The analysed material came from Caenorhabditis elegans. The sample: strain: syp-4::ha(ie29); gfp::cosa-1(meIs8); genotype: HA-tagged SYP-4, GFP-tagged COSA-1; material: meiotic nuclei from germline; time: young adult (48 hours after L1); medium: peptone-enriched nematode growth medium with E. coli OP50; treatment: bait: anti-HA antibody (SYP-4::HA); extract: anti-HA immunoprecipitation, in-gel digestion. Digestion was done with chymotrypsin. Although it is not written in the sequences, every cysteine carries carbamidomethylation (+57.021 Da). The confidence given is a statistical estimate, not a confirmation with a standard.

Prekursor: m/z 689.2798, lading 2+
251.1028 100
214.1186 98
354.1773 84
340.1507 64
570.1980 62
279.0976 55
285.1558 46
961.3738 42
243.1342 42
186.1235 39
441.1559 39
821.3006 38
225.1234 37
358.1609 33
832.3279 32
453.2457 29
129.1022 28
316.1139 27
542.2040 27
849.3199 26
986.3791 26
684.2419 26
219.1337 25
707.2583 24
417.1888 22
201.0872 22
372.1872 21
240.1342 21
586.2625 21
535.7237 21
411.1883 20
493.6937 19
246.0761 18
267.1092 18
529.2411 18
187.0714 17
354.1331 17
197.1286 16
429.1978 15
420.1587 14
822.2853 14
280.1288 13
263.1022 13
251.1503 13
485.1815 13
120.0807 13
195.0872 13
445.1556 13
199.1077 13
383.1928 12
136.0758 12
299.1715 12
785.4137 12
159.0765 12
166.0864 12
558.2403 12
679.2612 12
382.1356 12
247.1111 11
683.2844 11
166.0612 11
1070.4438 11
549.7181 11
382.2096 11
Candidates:
1. DYIHGMDEHNF, probability 0.99
Formula: C60H80N16O20S | Monoisotopic mass: 1376.5456 Da | Error: -0.4 ppm | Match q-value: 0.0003 | From protein: Eukaryotic translation initiation factor 3 subunit D (eif-3.D, P30642) | Observed mass: 1376.545 Da | Residues whose order the peaks leave open: D1-Y2, M6-D7
Identified fragments: imm F at 120.0807, imm Y at 136.0758, y1 at 166.0864, a2 at 251.1028, y2-NH3 at 263.1022, b2 at 279.0976, y2 at 280.1288, int DEH at 382.1356, y3 at 417.1888, int HGMD at 441.1559, y8-NH3^2 at 485.1815, y8^2 at 493.6937, b4 at 529.2411, b9^2 at 549.7181, b5 at 586.2625, b7 at 832.3279, y7 at 849.3199, b8 at 961.3738, y8 at 986.3791